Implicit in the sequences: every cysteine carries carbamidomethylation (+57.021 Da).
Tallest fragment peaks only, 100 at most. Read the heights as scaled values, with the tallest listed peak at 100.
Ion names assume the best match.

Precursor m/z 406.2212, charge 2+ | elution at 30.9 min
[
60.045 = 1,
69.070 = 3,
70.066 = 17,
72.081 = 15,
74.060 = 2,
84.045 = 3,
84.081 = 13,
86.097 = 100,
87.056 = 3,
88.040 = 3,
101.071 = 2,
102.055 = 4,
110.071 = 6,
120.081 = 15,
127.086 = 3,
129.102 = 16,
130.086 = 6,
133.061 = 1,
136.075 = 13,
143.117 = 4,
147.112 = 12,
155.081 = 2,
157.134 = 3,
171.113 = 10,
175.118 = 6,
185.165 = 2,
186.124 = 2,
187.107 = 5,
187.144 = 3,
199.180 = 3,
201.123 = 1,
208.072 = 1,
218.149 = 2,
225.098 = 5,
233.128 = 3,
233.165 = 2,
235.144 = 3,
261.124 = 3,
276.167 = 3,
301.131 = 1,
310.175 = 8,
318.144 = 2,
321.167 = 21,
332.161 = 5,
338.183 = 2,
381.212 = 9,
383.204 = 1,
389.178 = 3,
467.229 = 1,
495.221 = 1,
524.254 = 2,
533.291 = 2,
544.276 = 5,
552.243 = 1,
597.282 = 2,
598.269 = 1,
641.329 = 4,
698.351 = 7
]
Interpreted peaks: [(147.112, "y1"), (310.175, "y2"), (381.212, "y3"), (544.276, "y4"), (641.329, "y5"), (321.167, "y5^2"), (698.351, "y6"), (171.113, "b2"), (129.102, "y1-18"), (130.086, "y1-17"), (143.117, "a2"), (127.086, "int(GP-28)"), (155.081, "int(GP)"), (233.128, "int(PY-28)"), (261.124, "int(PY)"), (318.144, "int(GPY)"), (332.161, "int(PYA)"), (495.221, "int(PYAY)"), (70.066, "imm(P)"), (84.081, "imm(K-17)"), (86.097, "imm(L/I)"), (136.075, "imm(Y)")]
Likeliest peptide: IGPYAYK (confident, 99%)
Molecular formula: C40H58N8O10
Calculated mass: 810.4276 Da
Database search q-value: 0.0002
From protein: Chitinase (A0A7M7QHC3)
Precursor neutral mass: 810.428 Da
Order not fixed by the main ion series: none

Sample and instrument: In terms of species, the sample is from Nasonia vitripennis. Cleaved with trypsin. Data acquired on Q Exactive HF.